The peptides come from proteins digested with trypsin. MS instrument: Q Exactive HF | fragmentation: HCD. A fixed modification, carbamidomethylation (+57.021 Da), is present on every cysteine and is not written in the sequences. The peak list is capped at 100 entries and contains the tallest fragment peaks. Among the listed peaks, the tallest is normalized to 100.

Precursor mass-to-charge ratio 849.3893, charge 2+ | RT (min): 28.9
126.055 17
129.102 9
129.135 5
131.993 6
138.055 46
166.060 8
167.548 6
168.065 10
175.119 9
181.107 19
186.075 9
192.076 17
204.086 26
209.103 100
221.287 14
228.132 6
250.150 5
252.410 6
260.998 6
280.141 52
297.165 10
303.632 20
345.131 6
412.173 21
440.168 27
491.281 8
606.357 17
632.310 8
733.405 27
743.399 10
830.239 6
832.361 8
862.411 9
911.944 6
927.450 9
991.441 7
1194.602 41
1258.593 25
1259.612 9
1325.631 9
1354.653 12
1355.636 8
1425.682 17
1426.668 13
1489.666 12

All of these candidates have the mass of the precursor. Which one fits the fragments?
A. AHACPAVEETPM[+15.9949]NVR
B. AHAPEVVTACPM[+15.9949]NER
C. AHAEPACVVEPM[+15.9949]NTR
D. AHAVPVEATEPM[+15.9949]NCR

Candidate A, AHACPAVEETPM[+15.9949]NVR.

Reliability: 99%
Interpreted peaks:
175.119  y1
632.310  y5
862.411  y7
991.441  y8
1258.593  y11
1489.666  y13
209.103  b2
280.141  b3
440.168  b4
927.450  y8-CH4SO
1194.602  y11-CH4SO
181.107  a2
412.173  a4